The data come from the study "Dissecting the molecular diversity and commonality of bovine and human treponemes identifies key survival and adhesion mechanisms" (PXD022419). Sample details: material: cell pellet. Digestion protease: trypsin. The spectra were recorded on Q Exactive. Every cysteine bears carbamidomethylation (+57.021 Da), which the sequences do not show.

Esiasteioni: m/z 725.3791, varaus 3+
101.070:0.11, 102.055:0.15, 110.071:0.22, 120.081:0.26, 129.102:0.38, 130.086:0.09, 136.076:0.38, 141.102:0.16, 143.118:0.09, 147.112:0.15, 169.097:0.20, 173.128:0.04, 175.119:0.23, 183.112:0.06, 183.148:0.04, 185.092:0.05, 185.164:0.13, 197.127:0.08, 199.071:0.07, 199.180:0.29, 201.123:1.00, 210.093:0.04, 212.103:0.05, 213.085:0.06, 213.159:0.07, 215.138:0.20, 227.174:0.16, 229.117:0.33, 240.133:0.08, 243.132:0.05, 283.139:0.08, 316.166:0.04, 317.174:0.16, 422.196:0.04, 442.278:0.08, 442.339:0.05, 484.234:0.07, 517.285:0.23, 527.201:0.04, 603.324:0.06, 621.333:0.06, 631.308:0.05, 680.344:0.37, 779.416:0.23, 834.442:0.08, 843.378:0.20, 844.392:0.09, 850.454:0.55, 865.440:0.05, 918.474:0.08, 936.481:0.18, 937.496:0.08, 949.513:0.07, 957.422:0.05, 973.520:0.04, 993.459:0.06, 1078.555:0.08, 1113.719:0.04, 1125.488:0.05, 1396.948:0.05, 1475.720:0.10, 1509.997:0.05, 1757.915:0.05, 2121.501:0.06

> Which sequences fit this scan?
{"DILTQKPDGQEVAVYGWVR": "99%"}

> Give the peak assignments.
m/z 101.07: immonium Q
m/z 102.06: immonium E
m/z 136.08: immonium Y
m/z 175.12: y1
m/z 185.09: int PD-CO
m/z 197.13: int LT-H2O
m/z 199.18: int IL-CO
m/z 201.12: a2
m/z 213.09: int PD
m/z 215.14: int LT
m/z 227.17: int IL
m/z 229.12: b2
m/z 517.29: y4
m/z 680.34: y5
m/z 779.42: y6
m/z 850.45: y7
m/z 949.51: y8
m/z 973.52: y17++
m/z 1078.56: y9
m/z 1475.72: y13

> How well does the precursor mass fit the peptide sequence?
m/z (calc) = 725.3795; error = -0.6 ppm.

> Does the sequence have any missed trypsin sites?
It has none.

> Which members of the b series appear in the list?
b2.